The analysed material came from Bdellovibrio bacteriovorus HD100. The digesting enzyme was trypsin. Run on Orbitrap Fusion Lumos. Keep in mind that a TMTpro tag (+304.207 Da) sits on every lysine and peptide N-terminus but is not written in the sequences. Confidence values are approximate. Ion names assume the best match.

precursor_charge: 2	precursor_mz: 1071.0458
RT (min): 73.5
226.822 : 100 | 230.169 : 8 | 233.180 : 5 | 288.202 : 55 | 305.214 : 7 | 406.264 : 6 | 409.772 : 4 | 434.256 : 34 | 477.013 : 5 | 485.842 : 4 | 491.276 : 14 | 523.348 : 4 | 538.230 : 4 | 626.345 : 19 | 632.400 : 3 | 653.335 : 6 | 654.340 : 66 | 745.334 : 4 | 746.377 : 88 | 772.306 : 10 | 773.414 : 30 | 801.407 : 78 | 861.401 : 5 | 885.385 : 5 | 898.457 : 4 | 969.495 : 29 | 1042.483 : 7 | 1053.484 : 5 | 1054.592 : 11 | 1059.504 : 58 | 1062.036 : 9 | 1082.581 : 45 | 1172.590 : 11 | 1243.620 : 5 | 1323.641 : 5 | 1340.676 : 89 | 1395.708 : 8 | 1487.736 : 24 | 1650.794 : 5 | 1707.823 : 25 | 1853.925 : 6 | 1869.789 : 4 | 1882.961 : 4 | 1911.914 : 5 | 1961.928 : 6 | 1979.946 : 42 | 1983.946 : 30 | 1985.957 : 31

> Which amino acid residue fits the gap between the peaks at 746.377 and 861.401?
The separation is 115.024, consistent with aspartate (D) at residue mass 115.027.

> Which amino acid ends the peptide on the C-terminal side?
R (arginine).

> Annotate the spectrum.
288.202 is y2; 746.377 is y6; 861.401 is y7; 1059.504 is y9; 1172.590 is y10; 1243.620 is y11; 1340.676 is y12; 1487.736 is y13; 1650.794 is y14; 1707.823 is y15; 434.256 is b1; 491.276 is b2; 654.340 is b3; 801.407 is b4; 898.457 is b5; 969.495 is b6; 1082.581 is b7; 1395.708 is b10; 1042.483 is y9-NH3; 1323.641 is y12-NH3; 406.264 is a1; 626.345 is a3; 773.414 is a4; 1054.592 is a7; 1062.036 is precursor-H2O(2+); 305.214 is whole tag

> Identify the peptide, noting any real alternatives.
EGYFPALPTDSQQDLR (prob. 99%)

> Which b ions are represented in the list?
b1, b2, b3, b4, b5, b6, b7 and b10.